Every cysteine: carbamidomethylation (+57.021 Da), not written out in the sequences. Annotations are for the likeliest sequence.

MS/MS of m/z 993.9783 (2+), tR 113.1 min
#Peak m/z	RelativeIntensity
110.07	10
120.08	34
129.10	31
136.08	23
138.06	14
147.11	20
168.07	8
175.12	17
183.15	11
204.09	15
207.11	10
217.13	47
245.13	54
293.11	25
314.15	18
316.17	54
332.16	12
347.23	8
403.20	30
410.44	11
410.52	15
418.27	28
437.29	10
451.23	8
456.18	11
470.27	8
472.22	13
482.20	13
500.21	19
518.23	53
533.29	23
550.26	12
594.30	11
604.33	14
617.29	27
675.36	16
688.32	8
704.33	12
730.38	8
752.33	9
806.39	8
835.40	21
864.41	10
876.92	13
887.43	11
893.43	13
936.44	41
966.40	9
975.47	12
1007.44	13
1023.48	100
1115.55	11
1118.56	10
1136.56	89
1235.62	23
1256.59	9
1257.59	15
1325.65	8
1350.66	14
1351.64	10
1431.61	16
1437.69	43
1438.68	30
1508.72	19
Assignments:
147.11 → y1 +K
347.23 → y3 +TV
418.27 → y4 +A
533.29 → y5 +D
604.33 → y6 +A
675.36 → y7 +A
835.40 → y8 +C
936.44 → y9 +T
1023.48 → y10 +S
1136.56 → y11 +I
1235.62 → y12 +V
1350.66 → y13 +D
1437.69 → y14 +S
1508.72 → y15 +A
876.92 → y17++ +PF
332.16 → b3 +FSP
550.26 → b5 +FA
752.33 → b7 +SD
129.10 → y1-H2O
1118.56 → y11-H2O
314.15 → b3-H2O
207.11 → a2
217.13 → int(PF-CO)
245.13 → int(PF)
316.17 → int(PFA)
403.20 → int(SPFA)
518.23 → int(PFASD)
617.29 → int(PFASDV)
120.08 → immonium F
Proposed peptide: FSPFASDVISTCAADATVK
Match probability: 0.99
Calculated monoisotopic mass: 1985.9404 Da
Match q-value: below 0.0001
Protein match: Coronin (DPMN_056136, A0A9D4CR63)
Location: 86-104
Measured neutral mass: 1985.942 Da

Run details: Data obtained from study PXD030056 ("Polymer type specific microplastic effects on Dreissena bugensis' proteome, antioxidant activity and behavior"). Species sampled: Dreissena rostriformis bugensis. The sample: material: digestive gland. Digestion protease: trypsin. The instrument in this experiment was Q Exactive HF-X.